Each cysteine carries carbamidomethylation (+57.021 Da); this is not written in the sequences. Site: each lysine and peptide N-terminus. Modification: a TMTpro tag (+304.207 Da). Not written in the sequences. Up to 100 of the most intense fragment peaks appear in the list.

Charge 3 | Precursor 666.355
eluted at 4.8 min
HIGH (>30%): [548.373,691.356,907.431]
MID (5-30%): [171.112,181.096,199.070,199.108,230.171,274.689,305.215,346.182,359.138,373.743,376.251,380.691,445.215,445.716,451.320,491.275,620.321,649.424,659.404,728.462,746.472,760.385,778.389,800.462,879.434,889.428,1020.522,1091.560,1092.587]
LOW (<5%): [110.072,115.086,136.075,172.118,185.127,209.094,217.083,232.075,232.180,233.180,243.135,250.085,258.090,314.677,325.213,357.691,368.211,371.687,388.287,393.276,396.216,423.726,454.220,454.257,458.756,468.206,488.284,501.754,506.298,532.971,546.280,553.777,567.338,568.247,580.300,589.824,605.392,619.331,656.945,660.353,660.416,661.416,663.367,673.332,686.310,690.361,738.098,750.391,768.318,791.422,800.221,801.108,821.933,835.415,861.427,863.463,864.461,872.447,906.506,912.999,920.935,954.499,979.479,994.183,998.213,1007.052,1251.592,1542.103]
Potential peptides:
* ADEASELACPTPK (99%)
Organism: Homo sapiens; Precursor neutral mass: 1996.043 Da
Fragment ions:
m/z 171.112: internal PT-28
m/z 172.118: internal PT-28 M+1
m/z 181.096: internal PT-18
m/z 185.127: internal LA
m/z 199.070: internal SE-18
m/z 199.108: internal PT
m/z 217.083: internal SE
m/z 232.075: internal AC
m/z 243.135: internal EL
m/z 258.090: internal CP
m/z 274.689: y2^2
m/z 305.215: cleaved tag
m/z 325.213: y3^2
m/z 359.138: internal CPT
m/z 373.743: y4^2
m/z 376.251: b1
m/z 451.320: y1
m/z 491.275: b2
m/z 548.373: y2
m/z 620.321: b3
m/z 649.424: y3
m/z 660.353: parent-18^3
m/z 663.367: a4
m/z 691.356: b4
m/z 728.462: y4-18
m/z 746.472: y4
m/z 750.391: a5
m/z 760.385: b5-18
m/z 778.389: b5
m/z 879.434: a6
m/z 889.428: b6-18
m/z 906.506: y5
m/z 907.431: b6
m/z 1020.522: b7
m/z 1091.560: b8
m/z 1251.592: b9

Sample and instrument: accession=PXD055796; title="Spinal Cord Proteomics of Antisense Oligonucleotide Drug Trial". Source species: Homo sapiens. Sample conditions: run type: fraction series; material: spinal cord tissue; extract: high-pH reversed-phase peptide fraction; fraction: 55. Protease for the digest: trypsin. Mass spectrometer: Orbitrap Astral. Fragmentation method: HCD.